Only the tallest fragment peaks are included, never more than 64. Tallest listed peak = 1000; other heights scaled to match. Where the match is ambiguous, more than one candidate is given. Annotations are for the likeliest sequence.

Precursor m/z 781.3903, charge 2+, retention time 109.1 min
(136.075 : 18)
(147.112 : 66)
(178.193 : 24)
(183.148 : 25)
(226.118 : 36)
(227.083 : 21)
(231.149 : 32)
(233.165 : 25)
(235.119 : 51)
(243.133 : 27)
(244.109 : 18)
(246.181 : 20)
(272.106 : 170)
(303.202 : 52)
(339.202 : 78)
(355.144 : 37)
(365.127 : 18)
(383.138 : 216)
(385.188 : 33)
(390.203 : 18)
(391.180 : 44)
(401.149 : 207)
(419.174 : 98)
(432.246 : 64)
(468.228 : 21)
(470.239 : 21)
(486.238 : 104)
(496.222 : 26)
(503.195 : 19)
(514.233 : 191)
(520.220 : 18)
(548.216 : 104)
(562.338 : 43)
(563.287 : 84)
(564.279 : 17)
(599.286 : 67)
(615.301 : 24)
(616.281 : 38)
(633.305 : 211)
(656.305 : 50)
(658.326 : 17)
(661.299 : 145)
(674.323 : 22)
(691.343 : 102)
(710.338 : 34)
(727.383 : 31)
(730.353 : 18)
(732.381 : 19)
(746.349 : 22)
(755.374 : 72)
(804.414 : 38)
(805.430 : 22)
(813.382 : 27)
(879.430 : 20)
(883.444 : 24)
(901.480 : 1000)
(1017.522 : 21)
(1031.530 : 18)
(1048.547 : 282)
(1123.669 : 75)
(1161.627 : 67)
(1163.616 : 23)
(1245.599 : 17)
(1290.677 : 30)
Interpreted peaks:
ion	m/z
y1	147.112
internal EL	243.133
a2	244.109
y2	246.181
b2	272.106
y3	303.202
internal PIQ	339.202
b3-H2O	383.138
internal ELF	390.203
b3	401.149
y4	432.246
internal PIQM	470.239
a4	486.238
b4-H2O	496.222
b4	514.233
y5	563.287
internal PIQME	599.286
a5	633.305
internal PIQMEG	656.305
b5	661.299
y6-NH3	674.323
y6	691.343
y8	901.480
y9-NH3	1031.530
y9	1048.547
y10	1161.627
y11	1290.677
Proposed sequence: C(pyrocam)KELFPIQMEGVK
Posterior probability: 75%
Other contenders: something unlisted (25%)
Precursor neutral mass: 1560.766 Da

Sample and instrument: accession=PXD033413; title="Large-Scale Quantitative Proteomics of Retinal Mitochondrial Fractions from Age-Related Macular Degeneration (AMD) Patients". This one is from Homo sapiens. Conditions of this sample: material: retinal pigment epithelium, organelle-enriched fraction; clinical group: no AMD (Minnesota Grading System stage 1). The protein sample was treated with trypsin for digestion. The peptides were measured on Orbitrap Fusion Lumos.